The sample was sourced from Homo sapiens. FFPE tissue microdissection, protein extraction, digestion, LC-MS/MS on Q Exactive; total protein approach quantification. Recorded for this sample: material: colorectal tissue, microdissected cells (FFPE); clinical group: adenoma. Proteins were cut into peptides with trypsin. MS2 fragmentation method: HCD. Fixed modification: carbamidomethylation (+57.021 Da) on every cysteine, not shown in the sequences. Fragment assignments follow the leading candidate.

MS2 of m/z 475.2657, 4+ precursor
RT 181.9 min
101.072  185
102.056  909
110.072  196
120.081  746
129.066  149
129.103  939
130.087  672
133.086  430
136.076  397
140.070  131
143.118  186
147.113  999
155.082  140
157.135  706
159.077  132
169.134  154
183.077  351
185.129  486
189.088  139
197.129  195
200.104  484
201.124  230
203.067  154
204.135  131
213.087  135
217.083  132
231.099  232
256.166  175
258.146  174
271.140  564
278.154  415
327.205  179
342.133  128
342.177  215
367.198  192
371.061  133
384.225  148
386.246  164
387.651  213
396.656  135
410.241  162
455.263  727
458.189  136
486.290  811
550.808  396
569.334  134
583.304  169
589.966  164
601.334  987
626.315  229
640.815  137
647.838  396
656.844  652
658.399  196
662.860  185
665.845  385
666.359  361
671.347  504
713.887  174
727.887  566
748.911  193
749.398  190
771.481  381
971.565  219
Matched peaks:
y1 +K 147.113
y5 658.399
y6 +L 771.481
y6^2 386.246
y8 +AE 971.565
y8^2 486.290
y9^2 +E 550.808
y10^2 +T 601.334
b2 +AQ 200.104
b3 +A 271.140
b4 +L 384.225
b5 +A 455.263
y1-H2O 129.103
y1-NH3 130.087
y2-NH3 258.146
y11-H2O^2 656.844
y12-NH3^2 713.887
y13-H2O^2 748.911
y13-NH3^2 749.398
b2-NH3 183.077
b4-NH3 367.198
internal-AL-CO 157.135
internal-AL 185.129
internal-ET-H2O 213.087
internal-ET 231.099
internal-ALA 256.166
Q immonium 101.072
E immonium 102.056
Rank 1: AQALAIETEAELQRVQK
Confidence: almost certain, 99%
Modified residues: none; Theoretical neutral mass: 1897.0269 Da; Precursor mass error: +3.6 ppm; Bonds covered: 10 of 16; Source protein: Major vault protein (MVP, Q14764); Protein positions: 748-764; Species: Homo sapiens